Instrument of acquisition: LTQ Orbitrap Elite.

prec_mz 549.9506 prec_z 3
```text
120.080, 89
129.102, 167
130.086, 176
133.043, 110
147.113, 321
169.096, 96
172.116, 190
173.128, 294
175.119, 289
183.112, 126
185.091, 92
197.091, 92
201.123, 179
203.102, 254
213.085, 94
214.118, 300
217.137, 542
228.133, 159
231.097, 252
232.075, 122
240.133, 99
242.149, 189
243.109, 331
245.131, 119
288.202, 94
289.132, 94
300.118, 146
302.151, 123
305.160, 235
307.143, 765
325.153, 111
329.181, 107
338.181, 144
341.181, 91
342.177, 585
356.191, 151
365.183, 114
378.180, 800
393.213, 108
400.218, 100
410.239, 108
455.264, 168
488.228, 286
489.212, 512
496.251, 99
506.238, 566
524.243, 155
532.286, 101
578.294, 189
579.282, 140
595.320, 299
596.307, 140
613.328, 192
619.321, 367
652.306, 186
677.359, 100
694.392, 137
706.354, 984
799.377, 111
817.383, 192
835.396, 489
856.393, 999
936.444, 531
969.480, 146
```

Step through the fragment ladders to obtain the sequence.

Neutral mass 1646.830 Da (precursor m/z 549.9506, 3+).

y series | from C-terminus | start H2O + H+ (19.018):
y1 147.113: +128.095 = K
y2 307.143: +160.030 = C(+57.02)
y3 378.180: +71.037 = A
y4 506.238: +128.058 = Q
y5 619.321: +113.083 = L/I
y6 706.354: +87.033 = S
y7 835.396: +129.042 = E
y8 936.444: +101.048 = T
Step from the final y ion to the whole peptide (MH+): 711.39 = a stretch of undetermined residues

b ions: N-terminus first, starting mass one proton (1.007):
b2 214.118: +213.111 = a gap, perhaps G + R, or N + V
b3 342.177: +128.059 = Q
b4 455.264: +113.087 = L/I
b6 613.328: +158.064 = a gap, perhaps A + S, or G + T

b 613.328 plus y 936.444 differs from the neutral mass plus two protons by 99.07 = V

Combined: [213.111 Da]QL[158.064 Da]VTESLQAC(+57.02)K. These steps give only the mass of each gap. L is written for L/I.

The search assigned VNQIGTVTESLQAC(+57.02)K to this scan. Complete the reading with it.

Gap 213.111 -> VN (213.111)
Gap 158.064 -> GT (158.069)
The peptide's calculated mass is 1646.830 Da.

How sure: high
Assignments: y1+ +K 147.113, y2+ +C(+57.02) 307.143, y3+ +A 378.180, y4+ +Q 506.238, y5+ +L 619.321, y6+ +S 706.354, y7+ +E 835.396, y8+ +T 936.444, b2+ +VN 214.118, b3+ +Q 342.177, b4+ +I 455.264, b6+ +GT 613.328, y1-H2O+ 129.102, y1-NH3+ 130.086, y2-H2O+ 289.132, y4-H2O+ 488.228, y4-NH3+ 489.212, y7-H2O+ 817.383, b2-NH3+ 197.091, b3-NH3+ 325.153, b6-H2O+ 595.320, b6-NH3+ 596.307, b7-H2O+ 694.392, TV-CO internal 173.128, TV-H2O internal 183.112, TV internal 201.123, TE-CO internal 203.102, TE-H2O internal 213.085, TE internal 231.097, AC(+57.02) internal 232.075, QI internal 242.149, NQ internal 243.109, SLQ internal 329.181, NQI internal 356.191, QIGT internal 400.218, C(cam) immonium 133.043